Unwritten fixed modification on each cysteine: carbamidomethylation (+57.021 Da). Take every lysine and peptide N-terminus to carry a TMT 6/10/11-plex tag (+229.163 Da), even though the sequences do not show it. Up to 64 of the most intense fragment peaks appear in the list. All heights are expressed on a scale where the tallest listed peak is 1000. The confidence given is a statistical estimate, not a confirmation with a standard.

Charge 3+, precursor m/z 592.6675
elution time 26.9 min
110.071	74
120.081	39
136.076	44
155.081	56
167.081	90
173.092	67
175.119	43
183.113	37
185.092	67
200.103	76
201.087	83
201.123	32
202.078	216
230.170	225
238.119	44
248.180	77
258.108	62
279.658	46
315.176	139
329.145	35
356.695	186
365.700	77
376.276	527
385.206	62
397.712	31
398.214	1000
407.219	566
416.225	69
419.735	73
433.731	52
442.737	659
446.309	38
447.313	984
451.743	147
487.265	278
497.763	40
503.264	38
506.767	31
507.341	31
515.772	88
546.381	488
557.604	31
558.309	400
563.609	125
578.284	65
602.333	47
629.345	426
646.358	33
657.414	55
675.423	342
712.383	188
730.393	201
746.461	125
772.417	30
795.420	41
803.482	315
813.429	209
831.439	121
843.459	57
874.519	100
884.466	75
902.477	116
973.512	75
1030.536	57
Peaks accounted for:
| m/z | ion |
|---|---|
| 376.276 | y1 |
| 447.313 | y2 |
| 546.381 | y3 |
| 675.423 | y4 |
| 746.461 | y5 |
| 803.482 | y6 |
| 874.519 | y7 |
| 558.309 | b4 |
| 629.345 | b5 |
| 730.393 | b6 |
| 831.439 | b7 |
| 902.477 | b8 |
| 973.512 | b9 |
| 1030.536 | b10 |
| 657.414 | y4-18 |
| 712.383 | b6-18 |
| 813.429 | b7-18 |
| 884.466 | b8-18 |
| 155.081 | int. AT-18 |
| 173.092 | int. AT |
| 200.103 | int. AAG |
| 201.087 | int. AE |
| 258.108 | int. GAE |
| 329.145 | int. AGAE |
| 230.170 | tag ion |
Plausible peptides: {"DAAAATTAAGAEVAK": 0.99}
Modified residues: only the fixed ones
Formula: C70[13C]8H132N18[15N]2O26
Calculated monoisotopic mass: 1774.9831 Da
Mass error: -1.4 ppm
Intensity explained: 53%
Residues the ladder does not order: D1-A4

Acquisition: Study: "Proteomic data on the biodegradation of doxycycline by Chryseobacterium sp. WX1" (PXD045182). The specimen is from Chryseobacterium sp. P567. Recorded for this sample: strain: WX1; material: cells; time: 24 h; medium: doxycycline degradation medium. Cleavage enzyme: trypsin. These are HCD spectra acquired on Orbitrap Exploris 480.